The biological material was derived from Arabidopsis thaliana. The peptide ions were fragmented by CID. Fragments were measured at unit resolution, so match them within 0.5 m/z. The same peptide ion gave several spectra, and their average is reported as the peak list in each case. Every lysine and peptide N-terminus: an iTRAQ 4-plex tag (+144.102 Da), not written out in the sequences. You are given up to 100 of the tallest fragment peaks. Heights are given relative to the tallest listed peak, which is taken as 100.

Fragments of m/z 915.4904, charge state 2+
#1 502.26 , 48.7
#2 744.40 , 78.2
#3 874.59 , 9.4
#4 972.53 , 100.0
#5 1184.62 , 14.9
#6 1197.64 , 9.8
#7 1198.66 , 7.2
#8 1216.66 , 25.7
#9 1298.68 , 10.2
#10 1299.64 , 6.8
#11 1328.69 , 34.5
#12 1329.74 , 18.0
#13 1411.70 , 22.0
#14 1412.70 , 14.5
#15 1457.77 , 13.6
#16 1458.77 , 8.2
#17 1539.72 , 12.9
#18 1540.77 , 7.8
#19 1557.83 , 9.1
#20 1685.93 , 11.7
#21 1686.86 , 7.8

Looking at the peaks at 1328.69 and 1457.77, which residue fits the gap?
The match is glutamate (E): gap 129.08, residue mass 129.04.

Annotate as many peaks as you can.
[(874.59, "y7"), (1328.69, "y11"), (1457.77, "y12 +E"), (502.26, "b3 +EVE"), (744.40, "b5 +LE"), (1184.62, "b9"), (1298.68, "b10 +N"), (1411.70, "b11 +I"), (1539.72, "b13 +GA"), (1197.64, "y10-18"), (1299.64, "b10+i"), (1329.74, "y11+i"), (1412.70, "b11+i"), (1458.77, "y12+i"), (1540.77, "b13+i")]

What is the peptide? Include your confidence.
  EVELEDPVENIGAK | 99%

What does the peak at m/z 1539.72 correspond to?
The m/z 1539.72 peak is b13, meaning the first 13 residues (EVELEDPVENIGA), charge 1+.

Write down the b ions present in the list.
b3, b5, b9, b10, b11 and b13.

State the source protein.
Chaperonin 60 subunit beta 1, chloroplastic (CPN60B1, P21240), residues 114 to 127; it is shared, with other genes numbering 2.

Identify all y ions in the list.
y7, y11 and y12.